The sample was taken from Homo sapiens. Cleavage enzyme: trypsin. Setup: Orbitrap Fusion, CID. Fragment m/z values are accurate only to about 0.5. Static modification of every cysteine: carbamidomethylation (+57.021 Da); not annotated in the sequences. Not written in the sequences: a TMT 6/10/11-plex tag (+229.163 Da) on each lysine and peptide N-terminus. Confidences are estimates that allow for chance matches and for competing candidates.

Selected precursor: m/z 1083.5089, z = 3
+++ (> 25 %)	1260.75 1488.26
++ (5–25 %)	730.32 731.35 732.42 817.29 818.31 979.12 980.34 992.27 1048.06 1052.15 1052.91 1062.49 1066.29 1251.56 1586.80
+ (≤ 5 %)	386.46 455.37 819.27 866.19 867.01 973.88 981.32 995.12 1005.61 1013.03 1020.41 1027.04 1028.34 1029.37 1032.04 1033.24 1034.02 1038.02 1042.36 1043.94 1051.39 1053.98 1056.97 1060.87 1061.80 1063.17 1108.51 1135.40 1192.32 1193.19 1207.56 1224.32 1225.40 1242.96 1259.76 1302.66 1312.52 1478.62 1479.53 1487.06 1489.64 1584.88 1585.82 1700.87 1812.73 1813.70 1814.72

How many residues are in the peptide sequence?
Residues: 25.

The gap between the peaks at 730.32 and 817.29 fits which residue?
Difference 86.97, in line with serine (S) (residue mass 87.03).

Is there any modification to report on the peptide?
No.

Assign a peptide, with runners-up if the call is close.
VGYTTDISGTSCIDLDECSQSPKPC (high)

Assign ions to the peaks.
mz,ion
730.32,y4
817.29,y5
1192.32,y8
1013.03,y15^2+
1135.40,y18^2+
866.19,b6
979.12,b7
1066.29,b8
1224.32,b10
1812.73,b15
1487.06,b23^2+
731.35,y4 M+1
1193.19,y8 M+1
1813.70,b15 M+1

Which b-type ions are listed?
b6, b7, b8, b10, b15 and b23.